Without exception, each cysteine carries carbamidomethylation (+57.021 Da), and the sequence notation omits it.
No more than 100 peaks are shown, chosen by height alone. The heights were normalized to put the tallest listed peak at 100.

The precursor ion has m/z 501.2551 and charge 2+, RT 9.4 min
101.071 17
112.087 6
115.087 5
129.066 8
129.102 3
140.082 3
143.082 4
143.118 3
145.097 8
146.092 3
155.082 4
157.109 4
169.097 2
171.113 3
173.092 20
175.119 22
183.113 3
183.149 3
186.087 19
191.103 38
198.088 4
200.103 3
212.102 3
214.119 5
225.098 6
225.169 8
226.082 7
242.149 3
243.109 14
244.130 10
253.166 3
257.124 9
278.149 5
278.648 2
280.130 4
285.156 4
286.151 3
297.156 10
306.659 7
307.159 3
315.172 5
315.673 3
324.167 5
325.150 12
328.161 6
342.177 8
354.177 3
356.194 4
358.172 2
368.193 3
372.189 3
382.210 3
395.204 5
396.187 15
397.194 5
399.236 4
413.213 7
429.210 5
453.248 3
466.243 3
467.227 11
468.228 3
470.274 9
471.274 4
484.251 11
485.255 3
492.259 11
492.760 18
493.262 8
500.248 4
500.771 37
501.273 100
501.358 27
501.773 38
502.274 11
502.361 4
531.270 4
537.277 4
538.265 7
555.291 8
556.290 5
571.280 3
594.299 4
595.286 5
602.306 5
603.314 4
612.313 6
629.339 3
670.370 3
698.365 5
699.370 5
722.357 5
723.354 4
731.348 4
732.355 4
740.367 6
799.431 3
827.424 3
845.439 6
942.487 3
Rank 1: QNVAAAGQATA
Estimated confidence: near certain
Modified residues: none
Bond coverage: 8 of 10
Assigned peaks:
191.10: y(2)
243.11: b(2)
342.18: b(3)
413.21: b(4)
484.25: b(5)
555.29: b(6)
612.31: b(7)
740.37: b(8)
173.09: y(2)-H2O
244.13: y(3)-H2O
372.19: y(4)-H2O
429.21: y(5)-H2O
571.28: y(7)-H2O
225.10: b(2)-H2O
226.08: b(2)-NH3
324.17: b(3)-H2O
325.15: b(3)-NH3
395.20: b(4)-H2O
396.19: b(4)-NH3
466.24: b(5)-H2O
467.23: b(5)-NH3
537.28: b(6)-H2O
538.27: b(6)-NH3
594.30: b(7)-H2O
595.29: b(7)-NH3
722.36: b(8)-H2O
101.07: a(1)
115.09: internal-AA-CO
129.07: internal-AG
143.08: internal-AA
143.12: internal-VA-CO
171.11: internal-VA
186.09: internal-GQ
200.10: internal-QA
214.12: internal-NV
242.15: internal-VAA
257.12: internal-AGQ
285.16: internal-NVA
328.16: internal-AAGQ
356.19: internal-NVAA
358.17: internal-GQAT
397.19: b(4)-NH3 M+1
468.23: b(5)-NH3 M+1
485.26: b(5) M+1
556.29: b(6) M+1

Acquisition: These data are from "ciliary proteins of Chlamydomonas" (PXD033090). This sample is of Chlamydomonas reinhardtii origin. The sample: strain: 21gr (CC-1690, mt+); genotype: wild type; material: cilia. Digested with trypsin. Spectra were acquired by HCD fragmentation; the instrument was Q Exactive HF.